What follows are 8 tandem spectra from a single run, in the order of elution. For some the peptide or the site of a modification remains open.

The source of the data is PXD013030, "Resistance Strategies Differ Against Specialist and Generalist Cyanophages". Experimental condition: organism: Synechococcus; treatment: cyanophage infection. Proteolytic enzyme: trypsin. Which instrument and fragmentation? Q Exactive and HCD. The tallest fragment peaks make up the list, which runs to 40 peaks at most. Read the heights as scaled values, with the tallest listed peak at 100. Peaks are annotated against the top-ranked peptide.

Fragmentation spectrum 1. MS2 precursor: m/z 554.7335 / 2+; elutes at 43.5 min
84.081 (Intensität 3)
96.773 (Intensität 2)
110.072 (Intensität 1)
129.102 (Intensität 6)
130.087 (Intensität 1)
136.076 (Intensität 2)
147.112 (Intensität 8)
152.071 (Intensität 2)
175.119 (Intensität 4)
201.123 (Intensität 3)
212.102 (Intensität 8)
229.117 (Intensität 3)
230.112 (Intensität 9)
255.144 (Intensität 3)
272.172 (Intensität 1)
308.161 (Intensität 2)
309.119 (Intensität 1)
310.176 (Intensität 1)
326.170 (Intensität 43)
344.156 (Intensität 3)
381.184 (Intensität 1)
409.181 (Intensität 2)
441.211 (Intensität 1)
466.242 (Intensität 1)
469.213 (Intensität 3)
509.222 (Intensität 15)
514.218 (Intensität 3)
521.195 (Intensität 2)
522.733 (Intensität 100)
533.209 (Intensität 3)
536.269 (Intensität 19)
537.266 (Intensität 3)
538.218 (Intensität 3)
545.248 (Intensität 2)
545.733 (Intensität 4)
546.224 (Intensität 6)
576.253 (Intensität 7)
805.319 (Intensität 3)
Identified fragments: y1+ at 175.119, y2-NH3+ at 255.144, y2+ at 272.172, b4-CH4SO+ at 469.213, p-CH4SO++ at 522.733, b4+ at 533.209, p-H2O++ at 545.733, p-NH3++ at 546.224, y5+ at 576.253, y7+ at 805.319
Plausible peptides:
* M[Oxidation]RNDGC[Carbamidomethyl]SPR (confidence 80%)

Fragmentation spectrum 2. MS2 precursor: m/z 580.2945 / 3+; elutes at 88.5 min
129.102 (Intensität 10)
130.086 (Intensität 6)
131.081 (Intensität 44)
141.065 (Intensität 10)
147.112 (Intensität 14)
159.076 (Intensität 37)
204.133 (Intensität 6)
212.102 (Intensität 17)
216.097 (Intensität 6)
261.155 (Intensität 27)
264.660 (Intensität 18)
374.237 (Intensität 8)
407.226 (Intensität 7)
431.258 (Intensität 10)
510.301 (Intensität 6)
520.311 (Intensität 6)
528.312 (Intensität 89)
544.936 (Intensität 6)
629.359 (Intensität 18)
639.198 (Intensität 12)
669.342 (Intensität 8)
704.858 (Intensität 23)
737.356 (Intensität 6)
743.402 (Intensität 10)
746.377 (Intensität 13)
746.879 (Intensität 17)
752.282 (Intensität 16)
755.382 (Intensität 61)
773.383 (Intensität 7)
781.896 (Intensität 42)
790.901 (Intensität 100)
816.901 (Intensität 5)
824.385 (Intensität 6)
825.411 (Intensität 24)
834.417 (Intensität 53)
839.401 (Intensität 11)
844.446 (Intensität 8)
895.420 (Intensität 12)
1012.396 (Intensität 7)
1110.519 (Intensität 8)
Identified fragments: y1-H2O+ at 129.102, y1-NH3+ at 130.086, y3++ at 131.081, b2-H2O+ at 141.065, y1+ at 147.112, b2+ at 159.076, y2+ at 204.133, b3-H2O+ at 212.102, int TN at 216.097, y3+ at 261.155, y6++ at 264.660, y4+ at 374.237, y5+ at 431.258, y6+ at 528.312, y7+ at 629.359, y13++ at 669.342, y14++ at 704.858, y8+ at 743.402, y15-H2O++ at 746.377, y15-H2O++ M+1 at 746.879, y15++ at 755.382, y16-H2O++ at 781.896, y16++ at 790.901, y17-H2O++ at 825.411, y17++ at 834.417, y9+ at 844.446, b9+ at 895.420, b11+ at 1110.519
Plausible peptides:
* ASATAH[Carbamidomethyl]IGETNTPGLGGK (confidence 55%)
* ASATAHIGE[Carbamidomethyl]TNTPGLGGK (confidence 15%)
The fragments leave the site open.

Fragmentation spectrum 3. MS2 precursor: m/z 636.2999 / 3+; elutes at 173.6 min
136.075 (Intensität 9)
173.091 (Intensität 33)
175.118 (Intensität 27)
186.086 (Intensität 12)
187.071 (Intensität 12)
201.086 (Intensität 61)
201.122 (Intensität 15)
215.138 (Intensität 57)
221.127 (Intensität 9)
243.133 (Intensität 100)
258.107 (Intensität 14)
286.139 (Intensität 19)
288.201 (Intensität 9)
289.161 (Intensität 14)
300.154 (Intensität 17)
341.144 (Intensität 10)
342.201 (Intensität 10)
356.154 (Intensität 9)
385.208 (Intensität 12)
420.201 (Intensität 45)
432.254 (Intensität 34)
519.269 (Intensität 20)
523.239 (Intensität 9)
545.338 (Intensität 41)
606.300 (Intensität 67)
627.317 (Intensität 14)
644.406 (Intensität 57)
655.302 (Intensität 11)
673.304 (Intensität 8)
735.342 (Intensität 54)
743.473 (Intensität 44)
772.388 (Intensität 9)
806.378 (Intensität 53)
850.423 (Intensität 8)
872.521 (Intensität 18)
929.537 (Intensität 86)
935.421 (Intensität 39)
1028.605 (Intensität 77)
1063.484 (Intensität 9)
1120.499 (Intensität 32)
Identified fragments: a2+ at 173.091, y1+ at 175.118, int GQ at 186.086, b2+ at 201.086, int QE at 258.107, y2+ at 289.161, b3+ at 300.154, y3+ at 420.201, y4+ at 519.269, y9-H2O++ at 523.239, y5+ at 606.300, b8-H2O+ at 655.302, y6+ at 735.342, y7+ at 806.378, y8+ at 935.421, y9+ at 1063.484, y10+ at 1120.499
Plausible peptides:
* AEVSAGSALGQEAESVMNR with an M+1 precursor (confidence 99%)
Modified residues: none
Elemental formula: C76H128N24O31S

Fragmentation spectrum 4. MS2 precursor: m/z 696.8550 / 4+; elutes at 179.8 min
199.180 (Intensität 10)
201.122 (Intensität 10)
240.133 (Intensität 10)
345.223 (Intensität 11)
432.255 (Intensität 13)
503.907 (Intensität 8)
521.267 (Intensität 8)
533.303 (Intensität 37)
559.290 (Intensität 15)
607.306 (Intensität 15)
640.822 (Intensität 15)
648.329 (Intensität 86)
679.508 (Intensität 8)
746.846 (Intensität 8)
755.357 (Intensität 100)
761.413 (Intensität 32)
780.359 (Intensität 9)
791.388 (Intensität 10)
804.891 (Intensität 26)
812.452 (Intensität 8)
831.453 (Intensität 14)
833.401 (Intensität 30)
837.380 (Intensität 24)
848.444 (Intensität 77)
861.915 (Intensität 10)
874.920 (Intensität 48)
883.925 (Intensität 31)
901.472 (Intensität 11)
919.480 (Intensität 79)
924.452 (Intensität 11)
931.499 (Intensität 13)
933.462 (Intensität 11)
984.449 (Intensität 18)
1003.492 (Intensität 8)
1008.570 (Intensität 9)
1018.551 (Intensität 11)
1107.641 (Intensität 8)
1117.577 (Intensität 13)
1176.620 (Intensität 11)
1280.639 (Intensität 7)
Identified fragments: int TV at 201.122, y3+ at 345.223, y4+ at 432.255, b11+++ at 503.907, y5+ at 533.303, b8++ at 559.290, b9++ at 640.822, y6+ at 648.329, b11-NH3++ at 746.846, b11++ at 755.357, y7+ at 761.413, b12++ at 804.891, b13++ at 833.401, y8+ at 848.444, b14-H2O++ at 874.920, b14++ at 883.925, y9-H2O+ at 901.472, y9+ at 919.480, b15-H2O++ at 924.452, b7+ at 931.499, b15++ at 933.462, b17-H2O++ at 1003.492, y10+ at 1018.551, b8+ at 1117.577, y12+ at 1176.620, b9+ at 1280.639
Plausible peptides:
* IK[Carbamidomethyl]RPESYWYNDVGTVASIDTSGIR (confidence 45%)
* IKRPE[Carbamidomethyl]SYWYNDVGTVASIDTSGIR (confidence 10%)
* [Carbamidomethyl]-IKRPESYWYNDVGTVASIDTSGIR (confidence 10%)
The fragments leave the site open.

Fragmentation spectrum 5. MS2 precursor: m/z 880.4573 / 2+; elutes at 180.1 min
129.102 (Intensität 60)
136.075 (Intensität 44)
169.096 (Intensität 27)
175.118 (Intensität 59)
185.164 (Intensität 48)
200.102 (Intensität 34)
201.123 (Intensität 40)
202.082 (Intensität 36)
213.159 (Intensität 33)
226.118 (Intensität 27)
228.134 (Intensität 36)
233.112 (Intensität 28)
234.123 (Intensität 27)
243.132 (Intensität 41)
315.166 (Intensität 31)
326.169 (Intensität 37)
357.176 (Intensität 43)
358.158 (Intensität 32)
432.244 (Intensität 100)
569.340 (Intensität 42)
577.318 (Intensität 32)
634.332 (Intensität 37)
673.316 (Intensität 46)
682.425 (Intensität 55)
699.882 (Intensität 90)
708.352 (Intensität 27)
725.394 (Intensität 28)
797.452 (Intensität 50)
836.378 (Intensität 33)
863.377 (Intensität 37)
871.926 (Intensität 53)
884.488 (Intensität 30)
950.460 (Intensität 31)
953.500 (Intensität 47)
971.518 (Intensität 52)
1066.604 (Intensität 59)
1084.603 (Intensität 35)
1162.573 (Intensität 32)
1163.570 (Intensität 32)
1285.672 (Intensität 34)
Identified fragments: b2+ at 200.102, y2+ at 233.112, int ISN at 315.166, int NLE at 357.176, b5+ at 569.340, b11-H2O++ at 577.318, b12-H2O++ at 634.332, b6+ at 682.425, b13++ at 699.882, b7+ at 797.452, b8+ at 884.488, b9-H2O+ at 953.500, b9+ at 971.518, b10+ at 1084.603, b12+ at 1285.672
Plausible peptides:
* AQAK[Carbamidomethyl]LIDSSISNLEDV (confidence 65%)
* [Carbamidomethyl]-AQAKLIDSSISNLEDV (confidence 5%)
The fragments leave the site open.

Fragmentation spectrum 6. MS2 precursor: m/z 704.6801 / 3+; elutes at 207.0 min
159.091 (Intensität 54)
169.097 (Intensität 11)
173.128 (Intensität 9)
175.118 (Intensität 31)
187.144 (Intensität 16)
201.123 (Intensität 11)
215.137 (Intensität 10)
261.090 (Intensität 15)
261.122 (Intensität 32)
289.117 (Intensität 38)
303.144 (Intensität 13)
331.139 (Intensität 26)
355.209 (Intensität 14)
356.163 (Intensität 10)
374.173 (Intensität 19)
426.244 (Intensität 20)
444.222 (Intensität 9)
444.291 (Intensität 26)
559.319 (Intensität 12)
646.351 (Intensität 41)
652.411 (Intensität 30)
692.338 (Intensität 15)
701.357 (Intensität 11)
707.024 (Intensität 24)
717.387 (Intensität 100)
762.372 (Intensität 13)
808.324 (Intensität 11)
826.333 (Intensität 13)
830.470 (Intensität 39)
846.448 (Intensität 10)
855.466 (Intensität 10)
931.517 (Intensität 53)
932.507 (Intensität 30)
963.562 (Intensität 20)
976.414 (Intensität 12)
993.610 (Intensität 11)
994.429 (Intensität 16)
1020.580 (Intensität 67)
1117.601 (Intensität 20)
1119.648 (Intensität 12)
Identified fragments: imm W at 159.091, int PA at 169.097, int SL-CO at 173.128, y1+ at 175.118, int TI-CO at 187.144, int SL at 201.123, int TI at 215.137, y4+ at 444.291, y5+ at 559.319, y6+ at 646.351, y7+ at 717.387, b7-H2O+ at 808.324, b7+ at 826.333, y8+ at 830.470, y9+ at 931.517, b9-H2O+ at 976.414, b9+ at 994.429, y10+ at 1117.601
Plausible peptides:
* QSLYSSC[Carbamidomethyl]PAWTIASDGLVR with an M+1 precursor (confidence 99%)
Modified residues: carbamidomethylation on C7
Elemental formula: C92H143N25O30S

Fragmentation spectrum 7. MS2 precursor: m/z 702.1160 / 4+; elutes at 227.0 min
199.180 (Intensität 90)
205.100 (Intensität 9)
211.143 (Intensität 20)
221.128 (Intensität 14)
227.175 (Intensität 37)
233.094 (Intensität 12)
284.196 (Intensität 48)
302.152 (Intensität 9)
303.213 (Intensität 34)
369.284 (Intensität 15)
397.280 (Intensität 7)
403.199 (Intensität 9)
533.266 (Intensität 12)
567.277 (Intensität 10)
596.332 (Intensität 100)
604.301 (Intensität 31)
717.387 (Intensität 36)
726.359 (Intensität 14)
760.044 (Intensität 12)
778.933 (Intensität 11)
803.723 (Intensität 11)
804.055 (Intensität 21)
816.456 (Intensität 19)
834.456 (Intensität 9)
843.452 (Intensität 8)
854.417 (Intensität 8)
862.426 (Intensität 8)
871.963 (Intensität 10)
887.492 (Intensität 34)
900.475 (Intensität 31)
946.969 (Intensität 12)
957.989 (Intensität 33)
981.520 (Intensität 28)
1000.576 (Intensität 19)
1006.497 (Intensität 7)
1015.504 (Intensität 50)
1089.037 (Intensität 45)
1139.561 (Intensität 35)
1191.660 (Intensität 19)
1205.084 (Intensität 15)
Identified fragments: -
Plausible peptides: unidentified

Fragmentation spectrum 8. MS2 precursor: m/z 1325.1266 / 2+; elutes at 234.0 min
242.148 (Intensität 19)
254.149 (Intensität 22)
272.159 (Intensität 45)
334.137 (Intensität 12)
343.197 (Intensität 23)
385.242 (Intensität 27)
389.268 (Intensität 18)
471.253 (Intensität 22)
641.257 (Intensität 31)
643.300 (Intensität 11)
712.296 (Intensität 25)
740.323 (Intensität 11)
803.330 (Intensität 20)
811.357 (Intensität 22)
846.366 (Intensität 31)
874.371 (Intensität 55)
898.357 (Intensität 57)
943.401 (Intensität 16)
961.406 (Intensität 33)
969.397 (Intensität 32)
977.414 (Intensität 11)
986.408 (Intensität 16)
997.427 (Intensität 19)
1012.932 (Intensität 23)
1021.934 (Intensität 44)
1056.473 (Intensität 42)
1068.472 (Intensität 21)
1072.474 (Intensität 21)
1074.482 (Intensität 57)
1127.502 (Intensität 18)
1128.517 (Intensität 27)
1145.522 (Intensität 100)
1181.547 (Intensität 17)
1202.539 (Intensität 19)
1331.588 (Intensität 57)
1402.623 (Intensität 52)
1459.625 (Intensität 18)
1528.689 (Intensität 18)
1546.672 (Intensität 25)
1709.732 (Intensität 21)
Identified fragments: b3+ at 242.148, y3-H2O+ at 272.159, b4+ at 343.197, b5+ at 471.253, b7+ at 643.300, b8+ at 803.330, b11-H2O+ at 1072.474
Plausible peptides:
* AAVTQGDC[Carbamidomethyl]SSLAGEAGSYFDAVISAIS with an M+2 precursor (confidence 60%)